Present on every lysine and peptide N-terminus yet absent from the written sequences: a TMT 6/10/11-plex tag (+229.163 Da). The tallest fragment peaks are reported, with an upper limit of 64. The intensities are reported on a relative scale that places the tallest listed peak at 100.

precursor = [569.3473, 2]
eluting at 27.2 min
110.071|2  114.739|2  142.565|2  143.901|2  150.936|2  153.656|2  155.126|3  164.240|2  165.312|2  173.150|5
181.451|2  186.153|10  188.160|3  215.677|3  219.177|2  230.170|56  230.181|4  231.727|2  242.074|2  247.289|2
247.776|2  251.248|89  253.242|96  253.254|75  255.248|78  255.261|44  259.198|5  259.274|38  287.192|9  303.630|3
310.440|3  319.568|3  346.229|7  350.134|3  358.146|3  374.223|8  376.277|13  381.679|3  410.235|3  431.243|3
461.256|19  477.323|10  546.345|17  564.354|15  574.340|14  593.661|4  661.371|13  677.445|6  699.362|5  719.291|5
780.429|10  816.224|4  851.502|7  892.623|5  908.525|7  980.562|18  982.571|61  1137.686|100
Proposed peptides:
* GSSLSTK (99%)
Modified residues: only the fixed ones | Elemental formula: C43[13C]8H90N10[15N]2O16 | Precursor error: -0.6 ppm | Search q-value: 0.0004 | Precursor neutral mass: 1136.680 Da
Ion assignments: 230.170 -> cleaved tag | 259.198 -> a1 | 287.192 -> b1 | 346.229 -> a2 | 374.223 -> b2 | 376.277 -> y1 | 461.256 -> b3 | 477.323 -> y2 | 546.345 -> y3-H2O | 564.354 -> y3 | 574.340 -> b4 | 661.371 -> b5 | 677.445 -> y4 | 851.502 -> y6 | 1137.686 -> precursor

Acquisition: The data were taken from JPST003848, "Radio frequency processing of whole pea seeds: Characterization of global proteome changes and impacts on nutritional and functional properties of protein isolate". The sample comes from Lathyrus oleraceus subsp. oleraceus. Conditions of this sample: material: seed protein isolate. Digest: trypsin. The data come from Q Exactive.